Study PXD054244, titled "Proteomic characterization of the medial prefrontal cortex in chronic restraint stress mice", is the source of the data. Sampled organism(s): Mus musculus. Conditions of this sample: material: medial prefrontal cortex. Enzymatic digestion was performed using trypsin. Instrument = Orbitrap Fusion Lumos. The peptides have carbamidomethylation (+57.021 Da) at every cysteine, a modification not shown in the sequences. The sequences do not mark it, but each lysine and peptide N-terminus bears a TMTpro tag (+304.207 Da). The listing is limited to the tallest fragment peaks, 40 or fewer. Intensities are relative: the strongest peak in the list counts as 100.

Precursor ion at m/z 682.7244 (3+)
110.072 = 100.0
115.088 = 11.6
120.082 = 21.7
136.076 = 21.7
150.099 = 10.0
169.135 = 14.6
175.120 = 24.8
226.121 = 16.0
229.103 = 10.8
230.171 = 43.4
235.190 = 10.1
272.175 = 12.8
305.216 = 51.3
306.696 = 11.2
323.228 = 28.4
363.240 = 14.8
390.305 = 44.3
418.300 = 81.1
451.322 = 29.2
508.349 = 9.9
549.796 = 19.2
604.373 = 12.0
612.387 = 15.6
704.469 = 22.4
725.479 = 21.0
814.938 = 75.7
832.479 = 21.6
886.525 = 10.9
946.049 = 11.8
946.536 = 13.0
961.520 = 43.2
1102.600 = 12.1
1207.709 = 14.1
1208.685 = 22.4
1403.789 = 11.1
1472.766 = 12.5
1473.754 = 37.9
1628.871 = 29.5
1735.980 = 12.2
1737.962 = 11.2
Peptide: IGELDEHLMPVGK, probability 0.99
Modified residues: only the fixed ones
Formula: C79[13C]14H154N18[15N]4O26S
Precursor mass error: +1.8 ppm
Share of listed intensity explained: 55%
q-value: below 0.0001
From protein: Endoribonuclease Dicer (Dicer1, Q8R418)
Residues: 705-717
Taxon: Mus musculus
Observed mass: 2045.151 Da
Ion assignments: 110.072 = immonium H, 418.300 = b1, 814.938 = y12^2, 305.216 = whole tag, 390.305 = a1, 961.520 = b6, 1628.871 = y12, 451.322 = y1, 704.469 = y4, 832.479 = b5, 549.796 = b7^2, 604.373 = b3, 229.103 = internal MP, 508.349 = y2